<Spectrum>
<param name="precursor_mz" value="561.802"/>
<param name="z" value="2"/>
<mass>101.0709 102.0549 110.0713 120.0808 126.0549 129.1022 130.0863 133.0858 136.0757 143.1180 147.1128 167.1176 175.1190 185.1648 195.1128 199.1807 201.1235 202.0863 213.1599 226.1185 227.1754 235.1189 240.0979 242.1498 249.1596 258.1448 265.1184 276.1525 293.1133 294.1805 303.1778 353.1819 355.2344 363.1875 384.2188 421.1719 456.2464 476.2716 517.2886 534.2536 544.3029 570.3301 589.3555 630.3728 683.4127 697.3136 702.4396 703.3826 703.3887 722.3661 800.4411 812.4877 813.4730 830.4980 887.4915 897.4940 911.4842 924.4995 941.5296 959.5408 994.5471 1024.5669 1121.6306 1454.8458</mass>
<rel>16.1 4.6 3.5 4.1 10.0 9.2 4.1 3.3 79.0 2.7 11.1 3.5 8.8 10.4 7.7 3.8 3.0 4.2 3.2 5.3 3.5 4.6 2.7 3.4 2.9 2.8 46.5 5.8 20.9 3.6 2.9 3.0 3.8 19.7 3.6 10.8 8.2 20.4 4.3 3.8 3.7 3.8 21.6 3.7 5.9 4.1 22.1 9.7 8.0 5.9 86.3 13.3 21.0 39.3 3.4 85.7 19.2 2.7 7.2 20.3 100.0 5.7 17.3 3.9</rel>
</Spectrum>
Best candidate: YEQLLLSEK [probable, 90%]
Monoisotopic mass: 1121.5968 Da; Matched intensity: 47%; Observed mass: 1121.589 Da; Order taken from the database: none
Fragment annotation: 101.0709 [Imm-Q], 102.0549 [Imm-E], 129.1022 [y1-18], 130.0863 [y1-17], 136.0757 [Imm-Y], 147.1128 [y1], 199.1807 [int LL-28], 201.1235 [int LS], 227.1754 [int LL], 242.1498 [int QL], 258.1448 [y2-18], 265.1184 [a2], 276.1525 [y2], 293.1133 [b2], 355.2344 [int QLL], 363.1875 [y3], 421.1719 [b3], 476.2716 [y4], 534.2536 [b4], 589.3555 [y5], 702.4396 [y6], 812.4877 [y7-18], 813.4730 [y7-17], 830.4980 [y7], 941.5296 [y8-18], 959.5408 [y8]

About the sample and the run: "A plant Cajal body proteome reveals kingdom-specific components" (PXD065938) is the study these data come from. organism=Nicotiana benthamiana. Digestion was done with trypsin. Processing: isotope clusters collapsed and converted to charge 1; other peaks left as measured.